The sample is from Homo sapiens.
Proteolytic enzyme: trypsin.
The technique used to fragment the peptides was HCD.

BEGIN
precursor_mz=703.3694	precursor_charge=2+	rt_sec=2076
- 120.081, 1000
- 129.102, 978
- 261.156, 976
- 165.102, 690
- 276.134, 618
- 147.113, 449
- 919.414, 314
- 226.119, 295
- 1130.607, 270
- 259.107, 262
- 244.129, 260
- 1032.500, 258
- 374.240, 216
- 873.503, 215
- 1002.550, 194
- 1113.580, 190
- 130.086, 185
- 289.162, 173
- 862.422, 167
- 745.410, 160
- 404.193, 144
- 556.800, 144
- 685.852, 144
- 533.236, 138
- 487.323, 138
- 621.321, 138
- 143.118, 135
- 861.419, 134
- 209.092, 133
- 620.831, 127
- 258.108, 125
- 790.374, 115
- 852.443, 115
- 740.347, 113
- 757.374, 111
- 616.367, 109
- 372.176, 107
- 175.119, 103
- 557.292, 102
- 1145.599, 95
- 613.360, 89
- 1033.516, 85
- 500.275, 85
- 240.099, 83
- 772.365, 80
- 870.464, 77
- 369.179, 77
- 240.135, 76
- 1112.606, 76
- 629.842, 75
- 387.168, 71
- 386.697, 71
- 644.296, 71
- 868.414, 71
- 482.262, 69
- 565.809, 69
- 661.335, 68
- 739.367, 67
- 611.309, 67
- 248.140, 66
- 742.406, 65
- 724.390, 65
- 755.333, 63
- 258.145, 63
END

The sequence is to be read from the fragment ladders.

The precursor sits at m/z 703.3694 with charge 2+, so the neutral mass is 1404.724 Da.

Beginning at water plus a proton (19.018), read the y ions from the C-terminus:
y1 147.113: +128.095 = K
y2 261.156: +114.043 = N
y3 374.240: +113.084 = L/I
y4 487.323: +113.083 = L/I
y5 616.367: +129.044 = E
y6 745.410: +129.043 = E
y7 873.503: +128.093 = K
y8 1002.550: +129.047 = E
y9 1130.607: +128.057 = Q
MH+ minus the last y ion: 275.12 = tentatively F + Q, or K + M(+15.99), order unknown

The b-ion series, read from the N-terminus, with a start of 1.007 (one proton):
b2 276.134: +275.127 = tentatively F + Q, or K + M(+15.99), order unknown
b3 404.193: +128.059 = Q
b4 533.236: +129.043 = E
b5 661.335: +128.099 = K
b6 790.374: +129.039 = E
b7 919.414: +129.040 = E
b8 1032.500: +113.086 = L/I
Whole peptide (MH+, less water) minus the last b ion: 355.22 = unidentified residues

That gives [275.127 Da]QEKEELLNK; these steps do not settle the rest. L stands for leucine or isoleucine, which have the same mass.

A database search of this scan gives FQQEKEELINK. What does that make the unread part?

275.127: FQ, 275.127 by calculation
Total: 1404.725 Da calculated, 1404.724 Da from the precursor.

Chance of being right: 0.99
Matched peaks:
- immonium F, 120.08
- y1-H2O, 129.10
- y1-NH3, 130.09
- y1, 147.11
- QE-H2O internal, 240.10
- EK-H2O internal, 240.14
- y2-NH3, 244.13
- a2, 248.14
- QE internal, 258.11
- EK internal, 258.15
- b2-NH3, 259.11
- y2, 261.16
- b2, 276.13
- EEL internal, 372.18
- y3, 374.24
- b3-NH3, 387.17
- b3, 404.19
- y4, 487.32
- KEEL internal, 500.28
- b4, 533.24
- y9-H2O^2, 556.80
- y9-NH3^2, 557.29
- y9^2, 565.81
- y5, 616.37
- y10-H2O^2, 620.83
- y10^2, 629.84
- b5, 661.34
- y6, 745.41
- b6-H2O, 772.37
- b6, 790.37
- y7, 873.50
- b7, 919.41
- y8, 1002.55
- b8, 1032.50
- y9-H2O, 1112.61
- y9-NH3, 1113.58
- y9, 1130.61